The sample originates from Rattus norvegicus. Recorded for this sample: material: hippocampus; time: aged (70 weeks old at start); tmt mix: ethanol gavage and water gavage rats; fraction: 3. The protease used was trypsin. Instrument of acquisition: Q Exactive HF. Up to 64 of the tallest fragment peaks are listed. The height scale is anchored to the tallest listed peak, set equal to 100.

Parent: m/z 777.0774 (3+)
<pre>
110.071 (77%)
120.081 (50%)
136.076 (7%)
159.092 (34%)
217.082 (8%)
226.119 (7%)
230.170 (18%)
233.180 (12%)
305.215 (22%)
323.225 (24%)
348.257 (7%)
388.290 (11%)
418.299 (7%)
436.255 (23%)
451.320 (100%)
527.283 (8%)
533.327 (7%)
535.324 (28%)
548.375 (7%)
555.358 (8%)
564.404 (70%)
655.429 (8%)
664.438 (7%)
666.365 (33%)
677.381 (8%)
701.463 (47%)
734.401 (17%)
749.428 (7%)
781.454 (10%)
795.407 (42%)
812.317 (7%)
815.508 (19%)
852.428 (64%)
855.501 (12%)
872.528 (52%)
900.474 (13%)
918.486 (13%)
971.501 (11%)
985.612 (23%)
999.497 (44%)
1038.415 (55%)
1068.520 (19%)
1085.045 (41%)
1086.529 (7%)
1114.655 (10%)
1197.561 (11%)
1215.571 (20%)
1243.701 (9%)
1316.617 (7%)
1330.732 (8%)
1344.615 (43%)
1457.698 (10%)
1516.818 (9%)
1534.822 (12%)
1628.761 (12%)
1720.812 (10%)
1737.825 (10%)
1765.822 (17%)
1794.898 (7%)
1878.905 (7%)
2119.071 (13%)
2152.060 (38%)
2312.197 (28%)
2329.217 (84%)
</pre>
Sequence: (tmtpro)-MVMEGFSEEIGNHLK(tmtpro)
Confidence: 99%
Error: +0.0 ppm; Intensity explained: 71%; Backbone bonds with an ion: 14 of 14; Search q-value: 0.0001; Residues whose order the peaks leave open: none
Annotation: 110.071 is immonium H, 120.081 is immonium F, 217.082 is internal SE, 305.215 is cleaved tag, 436.255 is b1, 451.320 is y1, 535.324 is b2, 564.404 is y2, 666.365 is b3, 701.463 is y3, 795.407 is b4, 815.508 is y4, 852.428 is b5, 855.501 is y5-NH3, 872.528 is y5, 971.501 is a6, 985.612 is y6, 999.497 is b6, 1068.520 is b7-H2O, 1086.529 is b7, 1114.655 is y7, 1197.561 is b8-H2O, 1215.571 is b8, 1243.701 is y8, 1316.617 is a9, 1330.732 is y9, 1344.615 is b9, 1457.698 is b10, 1516.818 is y11-H2O, 1534.822 is y11, 1628.761 is b12, 1737.825 is a13, 1765.822 is b13, 1794.898 is y13, 1878.905 is b14, 2329.217 is precursor